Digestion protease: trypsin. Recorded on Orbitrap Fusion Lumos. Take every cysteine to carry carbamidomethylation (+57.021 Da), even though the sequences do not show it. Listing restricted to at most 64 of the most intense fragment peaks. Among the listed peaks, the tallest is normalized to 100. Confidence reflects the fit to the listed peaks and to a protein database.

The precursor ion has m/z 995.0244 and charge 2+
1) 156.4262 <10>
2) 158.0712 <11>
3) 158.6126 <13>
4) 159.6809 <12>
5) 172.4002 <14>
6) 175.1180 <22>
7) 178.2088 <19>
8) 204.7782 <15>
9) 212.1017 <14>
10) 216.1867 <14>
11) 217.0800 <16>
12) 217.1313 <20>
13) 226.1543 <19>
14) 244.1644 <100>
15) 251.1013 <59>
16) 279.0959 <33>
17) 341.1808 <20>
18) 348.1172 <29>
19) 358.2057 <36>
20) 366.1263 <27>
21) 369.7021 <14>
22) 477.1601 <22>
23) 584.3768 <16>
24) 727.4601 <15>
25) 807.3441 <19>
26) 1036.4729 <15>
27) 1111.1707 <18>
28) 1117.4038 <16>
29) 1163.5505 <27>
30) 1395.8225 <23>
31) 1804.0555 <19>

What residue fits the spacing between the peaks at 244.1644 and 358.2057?
Gap 114.0413: asparagine (N), residue mass 114.0429.

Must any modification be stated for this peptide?
No.

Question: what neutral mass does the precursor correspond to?
The expression (m/z − 1.00728) × 2 evaluates to 1988.034 Da.

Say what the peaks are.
[(244.1644, "y2 +PK"), (358.2057, "y3 +N"), (584.3768, "y5 +LL"), (1395.8225, "y12"), (279.0959, "b2 +DY"), (366.1263, "b3 +S"), (807.3441, "b7"), (1163.5505, "b10 +DKI"), (226.1543, "y2-H2O"), (341.1808, "y3-NH3"), (348.1172, "b3-H2O"), (477.1601, "b4-H2O"), (251.1013, "a2"), (212.1017, "int(NP)"), (217.0800, "int(SE)")]

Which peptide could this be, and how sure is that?
DYSEVNVDKIIELLNPK
Estimated probability: 99%

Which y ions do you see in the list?
y2, y3, y5 and y12.

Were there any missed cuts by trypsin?
Uncut after K9; total 1.